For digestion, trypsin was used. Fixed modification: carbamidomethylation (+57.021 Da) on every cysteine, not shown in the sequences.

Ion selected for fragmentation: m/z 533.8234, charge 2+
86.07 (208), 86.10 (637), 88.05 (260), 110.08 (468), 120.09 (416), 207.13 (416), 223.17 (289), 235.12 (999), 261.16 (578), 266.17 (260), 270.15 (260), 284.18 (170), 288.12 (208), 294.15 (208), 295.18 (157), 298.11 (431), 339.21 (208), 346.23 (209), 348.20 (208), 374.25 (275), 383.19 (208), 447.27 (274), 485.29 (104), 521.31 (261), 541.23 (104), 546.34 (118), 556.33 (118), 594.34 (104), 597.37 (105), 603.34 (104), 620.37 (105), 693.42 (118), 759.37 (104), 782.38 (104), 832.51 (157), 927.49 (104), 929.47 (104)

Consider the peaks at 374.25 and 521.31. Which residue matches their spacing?
Peak-to-peak difference 147.06; matches phenylalanine (F), residue mass 147.07.

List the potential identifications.
PHIVVFLNK (99%)

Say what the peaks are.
[(261.16, "y2"), (374.25, "y3"), (521.31, "y4"), (620.37, "y5"), (832.51, "y7"), (485.29, "y8++"), (235.12, "b2"), (348.20, "b3"), (447.27, "b4"), (546.34, "b5"), (693.42, "b6"), (603.34, "y5-NH3"), (207.13, "a2")]

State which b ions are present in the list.
b2, b3, b4, b5 and b6.